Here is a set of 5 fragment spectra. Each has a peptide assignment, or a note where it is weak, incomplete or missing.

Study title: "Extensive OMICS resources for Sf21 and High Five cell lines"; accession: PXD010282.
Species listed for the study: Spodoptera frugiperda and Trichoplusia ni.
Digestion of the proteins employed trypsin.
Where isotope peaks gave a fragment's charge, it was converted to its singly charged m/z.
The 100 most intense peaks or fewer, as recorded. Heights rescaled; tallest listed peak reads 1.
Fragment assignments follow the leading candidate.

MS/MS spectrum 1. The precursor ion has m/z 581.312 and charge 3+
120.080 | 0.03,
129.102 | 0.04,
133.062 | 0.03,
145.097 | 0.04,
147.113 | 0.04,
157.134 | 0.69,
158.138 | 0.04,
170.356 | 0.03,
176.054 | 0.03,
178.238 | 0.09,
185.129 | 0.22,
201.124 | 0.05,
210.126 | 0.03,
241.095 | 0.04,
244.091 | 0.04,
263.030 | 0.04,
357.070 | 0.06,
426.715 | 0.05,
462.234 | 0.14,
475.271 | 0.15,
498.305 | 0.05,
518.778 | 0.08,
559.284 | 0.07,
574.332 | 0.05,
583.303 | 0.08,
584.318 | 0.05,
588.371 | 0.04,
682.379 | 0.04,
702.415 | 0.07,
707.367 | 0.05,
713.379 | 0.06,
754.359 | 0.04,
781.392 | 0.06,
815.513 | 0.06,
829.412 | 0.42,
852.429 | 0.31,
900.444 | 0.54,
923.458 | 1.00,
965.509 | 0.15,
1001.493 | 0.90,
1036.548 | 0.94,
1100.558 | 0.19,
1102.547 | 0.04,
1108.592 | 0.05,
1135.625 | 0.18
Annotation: no ion series assigned
Rank 1: unassigned

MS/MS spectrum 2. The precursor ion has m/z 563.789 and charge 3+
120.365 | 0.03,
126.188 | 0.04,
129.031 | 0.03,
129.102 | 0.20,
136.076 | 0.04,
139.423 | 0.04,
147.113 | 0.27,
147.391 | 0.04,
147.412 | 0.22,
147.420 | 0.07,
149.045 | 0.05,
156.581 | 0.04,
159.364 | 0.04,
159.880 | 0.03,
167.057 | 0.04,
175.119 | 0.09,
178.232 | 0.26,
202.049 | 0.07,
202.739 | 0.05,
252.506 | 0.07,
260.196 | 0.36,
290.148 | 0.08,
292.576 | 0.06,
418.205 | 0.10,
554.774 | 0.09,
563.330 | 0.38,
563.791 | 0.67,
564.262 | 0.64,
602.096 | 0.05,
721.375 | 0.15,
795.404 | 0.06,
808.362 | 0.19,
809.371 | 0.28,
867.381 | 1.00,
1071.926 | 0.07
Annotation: no ion series assigned
Rank 1: no reliable match

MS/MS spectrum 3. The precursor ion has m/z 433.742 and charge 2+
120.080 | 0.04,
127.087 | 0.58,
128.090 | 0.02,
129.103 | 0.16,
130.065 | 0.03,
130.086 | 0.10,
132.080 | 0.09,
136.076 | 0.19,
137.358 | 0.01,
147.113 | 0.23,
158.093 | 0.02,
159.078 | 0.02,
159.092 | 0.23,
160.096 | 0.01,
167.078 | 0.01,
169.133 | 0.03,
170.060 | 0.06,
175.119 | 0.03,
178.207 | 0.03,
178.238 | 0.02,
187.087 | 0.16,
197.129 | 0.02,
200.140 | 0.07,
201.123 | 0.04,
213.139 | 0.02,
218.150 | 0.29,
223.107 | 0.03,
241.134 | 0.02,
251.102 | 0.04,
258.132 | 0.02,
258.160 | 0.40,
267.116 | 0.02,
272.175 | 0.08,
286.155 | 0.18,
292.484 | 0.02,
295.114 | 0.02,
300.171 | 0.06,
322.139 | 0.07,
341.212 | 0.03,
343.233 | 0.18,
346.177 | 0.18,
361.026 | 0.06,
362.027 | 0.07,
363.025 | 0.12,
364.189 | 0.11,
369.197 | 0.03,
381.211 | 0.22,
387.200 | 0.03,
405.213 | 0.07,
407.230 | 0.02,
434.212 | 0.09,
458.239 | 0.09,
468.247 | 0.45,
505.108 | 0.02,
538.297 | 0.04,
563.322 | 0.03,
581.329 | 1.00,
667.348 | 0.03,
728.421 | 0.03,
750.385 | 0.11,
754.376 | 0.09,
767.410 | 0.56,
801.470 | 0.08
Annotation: y5 at 581.329; y6 at 767.410; y4 at 468.247; a2 at 258.160; y2 at 218.150; y1 at 147.113; immonium W at 159.092; y3 at 381.211; immonium Y at 136.076; b2 at 286.155; y1-H2O at 129.103; y3-NH3 at 364.189; y6-NH3 at 750.385; y1-NH3 at 130.086; int(WL-CO) at 272.175; y2-H2O at 200.140; int(SYA) at 322.139; int(WL) at 300.171; y2-NH3 at 201.123; int(SY) at 251.102; y5-H2O at 563.322; int(WLS) at 387.200; int(SY-CO) at 223.107; immonium W M+1 at 160.096
Rank 1: VWLSYAK (prob. 98%)

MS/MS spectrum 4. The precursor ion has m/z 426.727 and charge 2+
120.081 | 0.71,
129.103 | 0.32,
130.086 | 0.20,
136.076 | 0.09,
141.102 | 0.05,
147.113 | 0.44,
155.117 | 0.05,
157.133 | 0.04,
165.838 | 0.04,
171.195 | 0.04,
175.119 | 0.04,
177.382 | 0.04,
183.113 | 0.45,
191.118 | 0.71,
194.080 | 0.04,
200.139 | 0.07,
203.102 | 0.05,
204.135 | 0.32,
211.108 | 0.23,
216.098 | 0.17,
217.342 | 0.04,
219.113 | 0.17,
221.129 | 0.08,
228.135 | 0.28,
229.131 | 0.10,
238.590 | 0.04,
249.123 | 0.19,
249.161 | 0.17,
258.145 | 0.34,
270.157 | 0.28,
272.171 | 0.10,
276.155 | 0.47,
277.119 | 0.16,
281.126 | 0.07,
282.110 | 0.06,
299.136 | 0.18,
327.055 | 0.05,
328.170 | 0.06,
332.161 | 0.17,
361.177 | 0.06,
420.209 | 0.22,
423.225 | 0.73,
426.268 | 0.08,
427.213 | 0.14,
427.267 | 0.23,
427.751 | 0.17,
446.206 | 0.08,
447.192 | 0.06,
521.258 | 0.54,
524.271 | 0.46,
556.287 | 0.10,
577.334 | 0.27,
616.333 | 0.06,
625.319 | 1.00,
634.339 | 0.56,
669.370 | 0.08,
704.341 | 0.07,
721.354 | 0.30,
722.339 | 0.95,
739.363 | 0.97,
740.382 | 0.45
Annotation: y5 at 625.319; y6 at 739.363; y6-NH3 at 722.339; y3 at 423.225; immonium F at 120.081; y2 at 276.155; y4 at 524.271; y1 at 147.113; y2-H2O at 258.145; y1-H2O at 129.103; y6-H2O at 721.354; b2 at 228.135; b2-NH3 at 211.108; y1-NH3 at 130.086; int(TF) at 249.123; int(NT) at 216.098; int(FE) at 277.119; int(TF-CO) at 221.129; a2 at 200.139; y6-H2O 2+ at 361.177; int(TT) at 203.102
Rank 1: LNTTFEK (prob. 98%)

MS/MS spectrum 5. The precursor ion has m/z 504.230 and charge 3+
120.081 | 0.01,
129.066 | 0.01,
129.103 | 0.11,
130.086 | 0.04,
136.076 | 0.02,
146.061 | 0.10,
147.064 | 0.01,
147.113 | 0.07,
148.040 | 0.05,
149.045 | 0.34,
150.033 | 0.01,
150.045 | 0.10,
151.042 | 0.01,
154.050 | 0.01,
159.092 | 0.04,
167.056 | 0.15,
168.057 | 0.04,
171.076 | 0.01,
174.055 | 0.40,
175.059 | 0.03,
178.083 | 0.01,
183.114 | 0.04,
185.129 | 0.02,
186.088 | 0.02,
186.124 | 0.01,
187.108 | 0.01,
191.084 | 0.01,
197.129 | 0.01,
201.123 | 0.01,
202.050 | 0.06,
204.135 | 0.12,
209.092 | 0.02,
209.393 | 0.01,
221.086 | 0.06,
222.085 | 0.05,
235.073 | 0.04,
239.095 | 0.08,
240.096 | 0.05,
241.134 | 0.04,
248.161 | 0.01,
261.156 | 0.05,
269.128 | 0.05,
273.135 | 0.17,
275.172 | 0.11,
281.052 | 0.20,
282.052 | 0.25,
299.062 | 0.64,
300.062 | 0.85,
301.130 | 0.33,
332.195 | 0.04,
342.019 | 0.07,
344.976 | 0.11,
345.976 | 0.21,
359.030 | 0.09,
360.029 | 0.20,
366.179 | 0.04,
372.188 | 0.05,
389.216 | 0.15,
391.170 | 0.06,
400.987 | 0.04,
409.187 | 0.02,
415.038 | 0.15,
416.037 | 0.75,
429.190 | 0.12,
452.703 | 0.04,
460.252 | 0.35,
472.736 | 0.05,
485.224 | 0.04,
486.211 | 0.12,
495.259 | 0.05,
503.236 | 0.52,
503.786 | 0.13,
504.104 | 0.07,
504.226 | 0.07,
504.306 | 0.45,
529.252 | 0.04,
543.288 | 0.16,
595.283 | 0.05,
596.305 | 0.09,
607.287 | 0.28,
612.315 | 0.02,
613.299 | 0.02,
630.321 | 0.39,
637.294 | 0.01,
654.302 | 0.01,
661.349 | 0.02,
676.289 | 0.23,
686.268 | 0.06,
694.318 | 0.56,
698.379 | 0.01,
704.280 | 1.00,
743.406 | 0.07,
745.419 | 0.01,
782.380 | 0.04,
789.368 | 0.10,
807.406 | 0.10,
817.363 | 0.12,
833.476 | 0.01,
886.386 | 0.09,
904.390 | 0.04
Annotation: no ion series assigned
Rank 1: unidentified